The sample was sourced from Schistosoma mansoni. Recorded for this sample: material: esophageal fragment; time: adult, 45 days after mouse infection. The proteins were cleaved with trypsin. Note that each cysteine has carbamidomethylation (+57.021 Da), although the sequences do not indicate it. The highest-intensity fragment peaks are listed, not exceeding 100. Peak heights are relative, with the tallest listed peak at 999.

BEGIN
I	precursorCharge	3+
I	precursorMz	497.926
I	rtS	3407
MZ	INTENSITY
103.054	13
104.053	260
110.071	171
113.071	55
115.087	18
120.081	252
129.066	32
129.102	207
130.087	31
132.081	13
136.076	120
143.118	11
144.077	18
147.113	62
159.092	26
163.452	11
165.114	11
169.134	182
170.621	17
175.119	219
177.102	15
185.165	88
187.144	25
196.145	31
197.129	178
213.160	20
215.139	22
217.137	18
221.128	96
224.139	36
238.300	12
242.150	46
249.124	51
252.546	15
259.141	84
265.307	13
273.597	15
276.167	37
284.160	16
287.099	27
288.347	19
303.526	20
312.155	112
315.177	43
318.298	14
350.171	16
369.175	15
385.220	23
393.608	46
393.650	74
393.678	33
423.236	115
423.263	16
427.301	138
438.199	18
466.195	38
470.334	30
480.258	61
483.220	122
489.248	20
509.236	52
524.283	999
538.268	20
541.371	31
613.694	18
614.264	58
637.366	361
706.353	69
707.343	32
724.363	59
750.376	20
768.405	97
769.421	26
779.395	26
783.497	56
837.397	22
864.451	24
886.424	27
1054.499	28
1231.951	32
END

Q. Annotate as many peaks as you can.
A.
104.053	immonium M
120.081	immonium F
169.134	int. PV-CO
175.119	y1
187.144	int. IT-CO
197.129	int. PV
215.139	int. IT
221.128	int. TF-CO
224.139	b2-H2O
242.150	b2
249.124	int. TF
259.141	y2-NH3
276.167	y2
287.099	int. DGN
312.155	int. PVD
350.171	int. TFT
369.175	int. PVDG
423.236	y3
483.220	int. PVDGN
524.283	y4
614.264	int. PVDGNM
637.366	y5
706.353	b7-H2O
707.343	b7-NH3
724.363	b7
768.405	y6
837.397	b8-H2O
1054.499	y9

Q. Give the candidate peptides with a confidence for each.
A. QLPVDGNMITFTR (confidence 99%)

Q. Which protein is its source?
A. Aldehyde dehydrogenase,putative (G4LWI3), residues 135 to 147; it is shared, with other genes numbering 1.

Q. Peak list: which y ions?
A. y1, y2, y3, y4, y5, y6 and y9.

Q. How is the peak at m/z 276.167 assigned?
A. That's y2 at m/z 276.167, in other words the last 2 residues (TR), charge 1+.